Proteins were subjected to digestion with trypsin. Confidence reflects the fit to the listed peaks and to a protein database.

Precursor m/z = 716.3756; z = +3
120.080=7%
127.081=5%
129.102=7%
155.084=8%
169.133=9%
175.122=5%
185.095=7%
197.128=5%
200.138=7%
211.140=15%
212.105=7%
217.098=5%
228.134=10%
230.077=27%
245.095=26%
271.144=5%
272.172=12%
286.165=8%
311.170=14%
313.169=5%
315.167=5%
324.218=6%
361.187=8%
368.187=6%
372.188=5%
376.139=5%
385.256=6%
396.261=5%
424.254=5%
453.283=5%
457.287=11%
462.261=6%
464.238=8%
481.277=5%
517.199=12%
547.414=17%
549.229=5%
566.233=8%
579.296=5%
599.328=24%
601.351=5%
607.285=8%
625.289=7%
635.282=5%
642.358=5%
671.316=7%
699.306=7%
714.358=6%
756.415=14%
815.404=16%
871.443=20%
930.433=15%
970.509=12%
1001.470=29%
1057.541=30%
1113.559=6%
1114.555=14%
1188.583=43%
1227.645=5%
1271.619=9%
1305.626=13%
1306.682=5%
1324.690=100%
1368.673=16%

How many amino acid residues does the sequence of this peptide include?
A total of 21 residues.

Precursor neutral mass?
Using (m/z − 1.00728) × 3, the mass is 2146.105 Da.

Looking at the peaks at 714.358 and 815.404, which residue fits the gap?
The spacing comes out at 101.046. That corresponds to threonine (T), residue mass 101.048.

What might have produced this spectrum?
DGGLGPVNIPLIADTN(+0.98)HSLSR
Confidence: near certain

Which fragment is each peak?
1324.690 is y12+ | 1001.470 is y9+ | 230.077 is b3+ | 599.328 is y5+ | 815.404 is y7+ | 930.433 is y8+ | 311.170 is internal-PVN | 1114.555 is y10+ | 228.134 is internal-GGL | 714.358 is y6+ | 1227.645 is y11+ | 1306.682 is y12-H2O+ | 424.254 is internal-PVNI

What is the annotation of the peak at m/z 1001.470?
m/z: 1001.470 | Ion: y9+ | Description: the last 9 residues (ADTNHSLSR), charge 1+